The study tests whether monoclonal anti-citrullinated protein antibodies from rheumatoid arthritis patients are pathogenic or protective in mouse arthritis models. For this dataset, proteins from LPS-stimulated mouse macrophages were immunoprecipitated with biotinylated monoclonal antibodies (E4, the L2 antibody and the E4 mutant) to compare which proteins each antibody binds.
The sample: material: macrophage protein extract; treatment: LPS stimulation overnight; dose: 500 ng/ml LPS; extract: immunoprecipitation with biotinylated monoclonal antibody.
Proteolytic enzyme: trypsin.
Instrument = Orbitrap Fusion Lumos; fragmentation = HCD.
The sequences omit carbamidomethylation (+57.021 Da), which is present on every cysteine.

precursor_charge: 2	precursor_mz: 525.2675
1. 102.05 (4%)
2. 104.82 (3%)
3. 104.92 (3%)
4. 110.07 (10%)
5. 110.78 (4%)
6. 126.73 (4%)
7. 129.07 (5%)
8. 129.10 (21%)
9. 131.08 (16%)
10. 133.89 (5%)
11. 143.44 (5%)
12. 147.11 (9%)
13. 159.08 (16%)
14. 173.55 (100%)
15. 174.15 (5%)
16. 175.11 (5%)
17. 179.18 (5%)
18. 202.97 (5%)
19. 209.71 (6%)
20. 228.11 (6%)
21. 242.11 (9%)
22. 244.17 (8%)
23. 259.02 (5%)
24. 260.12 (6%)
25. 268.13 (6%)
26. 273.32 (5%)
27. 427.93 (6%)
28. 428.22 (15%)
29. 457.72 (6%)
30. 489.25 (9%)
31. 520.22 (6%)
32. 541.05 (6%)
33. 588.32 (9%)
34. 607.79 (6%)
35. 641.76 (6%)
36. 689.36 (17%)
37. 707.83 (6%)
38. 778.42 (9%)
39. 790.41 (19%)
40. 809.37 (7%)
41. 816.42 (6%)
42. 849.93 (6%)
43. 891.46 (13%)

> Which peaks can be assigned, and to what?
y1-H2O 129.10 | a2 131.08 | y1 147.11 | b2 159.08 | b3-H2O 242.11 | y2 244.17 | b3 260.12 | y4 489.25 | y5 588.32 | y6 689.36 | y7 790.41 | y8 891.46

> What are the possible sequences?
SATTTVMNPK
Assignment confidence: 99%

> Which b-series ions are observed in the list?
b2 and b3.

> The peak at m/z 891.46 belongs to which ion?
m/z 891.46 is due to y8, that is, the last 8 residues (TTTVMNPK), charge 1+.